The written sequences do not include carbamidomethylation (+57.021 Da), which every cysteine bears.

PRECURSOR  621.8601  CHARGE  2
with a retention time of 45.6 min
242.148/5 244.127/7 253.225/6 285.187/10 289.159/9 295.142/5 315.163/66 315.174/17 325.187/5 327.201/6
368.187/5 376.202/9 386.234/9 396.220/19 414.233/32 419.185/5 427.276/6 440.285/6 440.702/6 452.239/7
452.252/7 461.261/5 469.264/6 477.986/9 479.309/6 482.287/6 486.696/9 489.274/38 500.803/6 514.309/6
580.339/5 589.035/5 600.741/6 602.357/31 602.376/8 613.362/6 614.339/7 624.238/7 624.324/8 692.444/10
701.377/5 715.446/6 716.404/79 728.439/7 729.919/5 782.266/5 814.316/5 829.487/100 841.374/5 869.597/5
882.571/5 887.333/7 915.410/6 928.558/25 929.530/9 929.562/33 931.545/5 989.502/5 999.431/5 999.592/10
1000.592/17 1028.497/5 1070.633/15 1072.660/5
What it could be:
1. TAAAVINLLSGGR [almost certain]
Elemental formula: C53H95N17O17 | Matched intensity: 57% | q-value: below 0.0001 | From protein: Putative pyruvate, phosphate dikinase regulatory protein (CC_0001, Q9AC59) | Observed mass: 1241.706 Da | Residues whose order the peaks leave open: T1-A2, L9-S10, G11-R13
Annotation: int. AAV 242.148 | b3 244.127 | y3 289.159 | b4 315.163 | int. VIN 327.201 | b5-H2O 396.220 | b5 414.233 | int. VINL 440.285 | y5 489.274 | y6 602.357 | b7-NH3 624.324 | y7 716.404 | y8 829.487 | y9 928.558 | y10 999.592 | y11 1070.633

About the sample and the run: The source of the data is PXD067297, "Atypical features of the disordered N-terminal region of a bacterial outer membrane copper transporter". Material from Caulobacter vibrioides NA1000 was analysed. Sample conditions: strain: NA1000; medium: PYE. Digested with trypsin. Instrument of acquisition: timsTOF Pro.